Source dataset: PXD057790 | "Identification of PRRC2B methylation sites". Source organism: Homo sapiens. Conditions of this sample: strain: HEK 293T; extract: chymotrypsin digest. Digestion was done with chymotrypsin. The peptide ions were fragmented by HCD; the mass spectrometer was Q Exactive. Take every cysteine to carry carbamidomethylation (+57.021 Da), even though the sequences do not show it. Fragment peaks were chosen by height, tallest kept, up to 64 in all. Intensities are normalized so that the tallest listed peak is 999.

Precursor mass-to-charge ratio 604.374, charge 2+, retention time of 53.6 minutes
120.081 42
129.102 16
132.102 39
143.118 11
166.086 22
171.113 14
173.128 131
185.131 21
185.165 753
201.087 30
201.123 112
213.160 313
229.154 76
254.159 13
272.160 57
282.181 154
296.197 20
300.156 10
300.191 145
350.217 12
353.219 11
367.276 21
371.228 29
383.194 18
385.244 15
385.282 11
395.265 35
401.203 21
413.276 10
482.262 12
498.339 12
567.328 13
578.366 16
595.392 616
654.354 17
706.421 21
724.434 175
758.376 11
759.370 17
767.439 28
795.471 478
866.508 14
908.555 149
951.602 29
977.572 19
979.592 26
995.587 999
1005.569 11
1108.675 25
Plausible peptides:
* VISLAEPRLPL, 0.99
PTMs: none | Chemical formula: C56H98N14O15 | Intensity explained: 93% | Bond coverage: 10 of 10 | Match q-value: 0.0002 | Protein match: Aspartate--tRNA ligase, cytoplasmic (DARS1, P14868) | Stretches of unproven order: none
Ion assignments: y1 132.102, internal-IS-CO 173.128, a2 185.165, internal-AE 201.087, internal-IS 201.123, b2 213.160, y2 229.154, internal-PR 254.159, internal-SLA 272.160, b3-H2O 282.181, b3 300.191, internal-ISLA 385.244, a4 385.282, b4-H2O 395.265, internal-SLAE 401.203, b4 413.276, y4 498.339, y5-NH3 578.366, y5 595.392, y6-H2O 706.421, y6 724.434, y7 795.471, b8 866.508, y8 908.555, a9 951.602, y9-H2O 977.572, b9 979.592, y9 995.587, y10 1108.675